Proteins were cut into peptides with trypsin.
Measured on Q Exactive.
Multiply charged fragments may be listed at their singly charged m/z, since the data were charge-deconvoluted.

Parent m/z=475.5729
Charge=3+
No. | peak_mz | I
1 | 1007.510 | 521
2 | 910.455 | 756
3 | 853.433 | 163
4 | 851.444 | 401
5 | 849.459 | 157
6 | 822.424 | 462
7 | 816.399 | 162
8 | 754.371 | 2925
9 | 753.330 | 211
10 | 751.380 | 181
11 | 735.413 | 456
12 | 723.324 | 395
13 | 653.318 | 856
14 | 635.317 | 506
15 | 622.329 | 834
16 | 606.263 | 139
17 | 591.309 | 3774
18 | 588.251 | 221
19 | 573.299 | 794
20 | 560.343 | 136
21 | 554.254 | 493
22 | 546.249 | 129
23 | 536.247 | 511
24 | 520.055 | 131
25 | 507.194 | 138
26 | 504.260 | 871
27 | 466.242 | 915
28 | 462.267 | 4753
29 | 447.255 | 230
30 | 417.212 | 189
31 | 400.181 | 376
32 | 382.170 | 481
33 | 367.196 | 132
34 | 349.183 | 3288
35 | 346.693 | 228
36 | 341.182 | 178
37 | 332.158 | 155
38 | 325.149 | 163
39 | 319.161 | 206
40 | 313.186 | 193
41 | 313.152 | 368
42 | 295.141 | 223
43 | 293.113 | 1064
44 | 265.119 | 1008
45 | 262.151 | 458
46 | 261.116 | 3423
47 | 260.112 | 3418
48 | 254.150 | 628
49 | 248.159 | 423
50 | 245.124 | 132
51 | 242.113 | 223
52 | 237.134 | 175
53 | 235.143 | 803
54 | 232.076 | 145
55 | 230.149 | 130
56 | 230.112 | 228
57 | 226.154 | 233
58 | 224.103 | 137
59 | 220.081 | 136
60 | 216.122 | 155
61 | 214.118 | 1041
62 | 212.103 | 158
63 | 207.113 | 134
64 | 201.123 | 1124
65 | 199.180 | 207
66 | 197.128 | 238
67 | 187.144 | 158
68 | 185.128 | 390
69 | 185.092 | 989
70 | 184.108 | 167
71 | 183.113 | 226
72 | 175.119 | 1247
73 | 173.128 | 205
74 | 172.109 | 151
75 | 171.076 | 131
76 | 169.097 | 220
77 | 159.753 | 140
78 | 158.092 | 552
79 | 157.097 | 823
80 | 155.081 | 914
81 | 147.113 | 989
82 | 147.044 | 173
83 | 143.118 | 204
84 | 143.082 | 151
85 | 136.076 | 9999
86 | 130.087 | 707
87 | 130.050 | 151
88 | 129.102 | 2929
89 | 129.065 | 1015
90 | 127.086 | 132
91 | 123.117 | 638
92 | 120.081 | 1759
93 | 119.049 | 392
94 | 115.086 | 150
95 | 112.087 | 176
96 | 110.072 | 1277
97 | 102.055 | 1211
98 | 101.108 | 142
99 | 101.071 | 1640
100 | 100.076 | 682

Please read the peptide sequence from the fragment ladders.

Neutral mass 1423.697 Da (precursor m/z 475.5729, 3+).

y series | from C-terminus | start H2O + H+ (19.018):
y1 175.119: +156.101 = R
y2 262.151: +87.032 = S
y3 349.183: +87.032 = S
y4 462.267: +113.084 = L/I
y5 591.309: +129.042 = E
y6 754.371: +163.062 = Y
y7 853.433: +99.062 = V
y8 910.455: +57.022 = G
y9 1007.510: +97.055 = P
Last y -> MH+ (whole peptide): 417.19 = a gap that this step does not resolve

b-ion ladder, read starting at the N-terminus, from a single proton (1.007):
b? 129.065: +128.058 = possibly Q, or A + G (order not shown)
b? 230.112: +101.047 = T

b 230.112 plus y 1007.510 differs from the neutral mass plus two protons by 188.09 = possibly S + T (order not shown)

Reading, N- to C-terminus: [128.058 Da]T[188.09 Da]PGVYELSSR (unresolved stretches are given as masses). L is written for L/I.

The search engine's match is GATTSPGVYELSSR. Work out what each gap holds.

The gap of 128.058 is GA, calculated 128.059.
The gap of 188.09 is TS, calculated 188.080.
Peptide mass: 1423.694 Da (calculated).

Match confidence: secure, 99%
Peak annotations: 101.071 = a2+ | 102.055 = Imm-E | 112.087 = Imm-R-NH3 | 127.086 = int(PG-CO) | 129.065 = b2+ | 129.102 = int(GV-CO) | 136.076 = Imm-Y | 155.081 = int(PG) | 157.097 = int(GV) | 158.092 = y1-NH3+ | 173.128 = int(LS-CO) | 175.119 = y1+ | 183.113 = int(LS-H2O) | 185.092 = int(SP) | 201.123 = int(LS) | 212.103 = b3-H2O+ | 224.103 = int(SPG-H2O) | 230.112 = b3+ | 242.113 = int(SPG) | 245.124 = y2-NH3+ | 254.150 = int(PGV) | 262.151 = y2+ | 265.119 = int(YE-CO) | 293.113 = int(YE) | 313.152 = b4-H2O+ | 332.158 = y3-NH3+ | 341.182 = int(SPGV) | 349.183 = y3+ | 400.181 = b5-H2O+ | 417.212 = int(PGVY) | 462.267 = y4+ | 504.260 = y9++ | 554.254 = b7-H2O+ | 573.299 = y5-H2O+ | 591.309 = y5+ | 653.318 = b8-H2O+ | 754.371 = y6+ | 853.433 = y7+ | 910.455 = y8+ | 1007.510 = y9+